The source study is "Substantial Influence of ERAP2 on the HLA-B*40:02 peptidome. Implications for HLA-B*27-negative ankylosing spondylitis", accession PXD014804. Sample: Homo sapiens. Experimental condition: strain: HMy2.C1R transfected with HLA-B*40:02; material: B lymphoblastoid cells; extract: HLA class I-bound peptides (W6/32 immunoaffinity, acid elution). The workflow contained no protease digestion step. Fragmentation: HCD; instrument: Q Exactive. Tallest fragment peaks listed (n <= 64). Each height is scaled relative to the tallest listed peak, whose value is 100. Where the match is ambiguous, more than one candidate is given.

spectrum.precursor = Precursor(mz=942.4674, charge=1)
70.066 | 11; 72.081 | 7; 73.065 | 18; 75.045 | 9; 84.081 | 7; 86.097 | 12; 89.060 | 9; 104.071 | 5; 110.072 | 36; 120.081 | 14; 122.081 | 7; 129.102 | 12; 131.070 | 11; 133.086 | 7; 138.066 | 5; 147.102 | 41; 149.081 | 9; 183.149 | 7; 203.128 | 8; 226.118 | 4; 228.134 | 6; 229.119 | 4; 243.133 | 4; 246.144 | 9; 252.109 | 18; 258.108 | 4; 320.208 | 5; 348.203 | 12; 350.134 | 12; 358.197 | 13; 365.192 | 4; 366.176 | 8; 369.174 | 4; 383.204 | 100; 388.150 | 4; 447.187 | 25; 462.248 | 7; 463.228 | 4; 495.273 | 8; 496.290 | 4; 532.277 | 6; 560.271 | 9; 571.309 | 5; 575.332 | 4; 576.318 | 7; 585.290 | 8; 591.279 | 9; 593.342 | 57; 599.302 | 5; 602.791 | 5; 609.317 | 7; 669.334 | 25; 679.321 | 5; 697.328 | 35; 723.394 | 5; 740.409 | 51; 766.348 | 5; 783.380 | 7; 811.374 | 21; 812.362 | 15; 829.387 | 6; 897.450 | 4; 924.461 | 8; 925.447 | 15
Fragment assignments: 246.144 [y2 +NL]; 383.204 [y3 +H]; 496.290 [y4 +I]; 593.342 [y5 +P]; 740.409 [y6 +F]; 350.134 [b3 +SDF]; 447.187 [b4 +P]; 560.271 [b5 +I]; 697.328 [b6 +H]; 811.374 [b7 +N]; 228.134 [y2-H2O]; 365.192 [y3-H2O]; 576.318 [y5-NH3]; 679.321 [b6-H2O]; 532.277 [a5]; 669.334 [a6]; 783.380 [a7]; 924.461 [p-H2O]; 925.447 [p-NH3]; 252.109 [int. HN]; 348.203 [int. PIH]; 462.248 [int. PIHN]; 495.273 [int. FPIH]; 70.066 [immonium P]; 86.097 [immonium L/I]; 110.072 [immonium H]; 120.081 [immonium F]
Matches:
1. SDFPIHNL (confident)
Molecular formula: C43H63N11O13
Precursor mass error: -0.6 ppm
Bond coverage: 6 of 7
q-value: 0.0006
Protein match: Fumarylacetoacetase (FAH, P16930)
Measured neutral mass: 941.460 Da
Residues the ladder does not order: S1-D2